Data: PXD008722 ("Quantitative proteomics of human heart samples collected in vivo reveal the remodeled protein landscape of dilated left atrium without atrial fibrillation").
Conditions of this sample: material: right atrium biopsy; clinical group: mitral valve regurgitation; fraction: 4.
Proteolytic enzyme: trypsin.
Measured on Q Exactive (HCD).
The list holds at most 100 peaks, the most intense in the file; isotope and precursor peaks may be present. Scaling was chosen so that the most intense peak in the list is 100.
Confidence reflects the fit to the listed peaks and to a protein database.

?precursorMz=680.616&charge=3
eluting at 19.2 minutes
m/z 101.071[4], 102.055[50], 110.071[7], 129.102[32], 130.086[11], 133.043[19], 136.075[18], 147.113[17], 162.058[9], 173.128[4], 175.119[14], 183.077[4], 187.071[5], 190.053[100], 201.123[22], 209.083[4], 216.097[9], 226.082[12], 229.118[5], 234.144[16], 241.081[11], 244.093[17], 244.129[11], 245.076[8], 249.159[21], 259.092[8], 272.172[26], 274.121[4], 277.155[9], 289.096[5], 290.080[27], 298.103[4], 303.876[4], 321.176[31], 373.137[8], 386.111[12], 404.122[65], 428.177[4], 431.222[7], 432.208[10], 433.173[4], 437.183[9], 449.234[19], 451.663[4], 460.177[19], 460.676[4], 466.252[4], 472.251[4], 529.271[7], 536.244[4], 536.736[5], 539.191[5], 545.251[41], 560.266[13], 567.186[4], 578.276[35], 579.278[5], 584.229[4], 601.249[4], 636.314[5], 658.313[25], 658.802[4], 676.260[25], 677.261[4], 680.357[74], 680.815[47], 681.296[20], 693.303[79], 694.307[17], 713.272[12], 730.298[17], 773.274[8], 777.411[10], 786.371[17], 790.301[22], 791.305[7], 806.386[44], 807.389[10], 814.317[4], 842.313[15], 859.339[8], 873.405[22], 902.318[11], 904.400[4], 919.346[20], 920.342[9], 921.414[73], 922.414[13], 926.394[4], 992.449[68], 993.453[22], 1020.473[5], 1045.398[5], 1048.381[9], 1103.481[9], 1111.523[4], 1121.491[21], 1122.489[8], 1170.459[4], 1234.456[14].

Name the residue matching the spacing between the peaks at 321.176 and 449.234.
Peak-to-peak difference 128.058; matches glutamine (Q), residue mass 128.059.

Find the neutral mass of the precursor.
Applying (m/z − 1.00728) × 3 yields 2038.826 Da.

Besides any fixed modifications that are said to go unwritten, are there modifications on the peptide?
Yes. Present: acetylation on the N-terminus and oxidation on M1.

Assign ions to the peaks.
ion	m/z
Q immonium	101.071
E immonium	102.055
y1-H2O	129.102
y1-NH3	130.086
y1	147.113
a1	162.058
internal-AD	187.071
b1	190.053
internal-DL-CO	201.123
internal-QS	216.097
internal-NE-H2O	226.082
internal-DL	229.118
y2	234.144
b2-CH4SO	241.081
internal-NE	244.093
internal-DK	244.129
internal-DE	245.076
internal-EE	259.092
y3	321.176
internal-ENE	373.137
y4-H2O	431.222
y4-NH3	432.208
b3	433.173
y4	449.234
b7-NH3^2+	451.663
b7^2+	460.177
b7^2+ isotope	460.676
y5-H2O	560.266
y5	578.276
y5 isotope	579.278
b5	676.260
b5 isotope	677.261
y6	693.303
y6 isotope	694.307
b6-NH3	773.274
b6	790.301
b6 isotope	791.305
y7	806.386
y7 isotope	807.389
b7-NH3	902.318
b7	919.346
b7 isotope	920.342
y8	921.414
y8 isotope	922.414
y9	992.449
y9 isotope	993.453
b8	1048.381
y10-H2O	1103.481
y10	1121.491
y10 isotope	1122.489
b10-CH4SO	1170.459
b10	1234.456

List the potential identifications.
[Acetyl]-M[Oxidation]DKNENEEADLDEQSSK - 99%

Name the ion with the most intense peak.
For m/z 190.053, the assignment is b1: the first residue (M), charge 1+.

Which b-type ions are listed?
b1, b3, b5, b6, b7, b8 and b10.

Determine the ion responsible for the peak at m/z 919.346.
It is b7 at m/z 919.346: the first 7 residues (MDKNENE), charge 1+.

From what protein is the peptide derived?
Protein phosphatase 1 regulatory subunit 12B (PPP1R12B, O60237), residues 775 to 791.